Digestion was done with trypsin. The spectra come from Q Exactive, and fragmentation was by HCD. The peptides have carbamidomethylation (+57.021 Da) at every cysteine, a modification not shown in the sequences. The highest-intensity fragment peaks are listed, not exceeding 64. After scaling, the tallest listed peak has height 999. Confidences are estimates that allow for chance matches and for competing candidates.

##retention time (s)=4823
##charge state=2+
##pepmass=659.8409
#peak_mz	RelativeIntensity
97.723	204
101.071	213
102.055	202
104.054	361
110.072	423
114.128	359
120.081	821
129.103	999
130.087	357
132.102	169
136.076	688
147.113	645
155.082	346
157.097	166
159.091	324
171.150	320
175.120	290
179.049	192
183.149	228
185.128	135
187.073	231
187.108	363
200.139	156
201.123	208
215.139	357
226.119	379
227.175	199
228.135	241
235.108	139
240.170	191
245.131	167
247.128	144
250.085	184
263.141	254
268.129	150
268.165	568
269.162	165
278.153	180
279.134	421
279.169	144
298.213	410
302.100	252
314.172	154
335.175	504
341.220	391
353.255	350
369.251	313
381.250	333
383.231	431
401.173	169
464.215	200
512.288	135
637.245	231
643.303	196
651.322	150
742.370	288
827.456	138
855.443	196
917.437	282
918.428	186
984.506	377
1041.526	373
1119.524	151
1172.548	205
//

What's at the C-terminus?
Residue: lysine (K).

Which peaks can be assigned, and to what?
147.113 → y1
278.153 → y2
335.175 → y3
464.215 → y4
401.173 → b3
643.303 → b5
742.370 → b6
855.443 → b7
984.506 → b8
1041.526 → b9
1172.548 → b10
129.103 → y1-H2O
130.087 → y1-NH3
827.456 → a7
651.322 → parent-NH3^2
102.055 → Imm-E
104.054 → Imm-M

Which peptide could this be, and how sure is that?
RDELEVIEGMK, almost certain, 99%

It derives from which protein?
Heat shock protein 60 (NEMVEDRAFT_v1g178049, A7RHS7), residues 218 to 228.

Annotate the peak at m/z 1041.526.
mz=1041.526; ion=b9; description=the first 9 residues (RDELEVIEG), charge 1+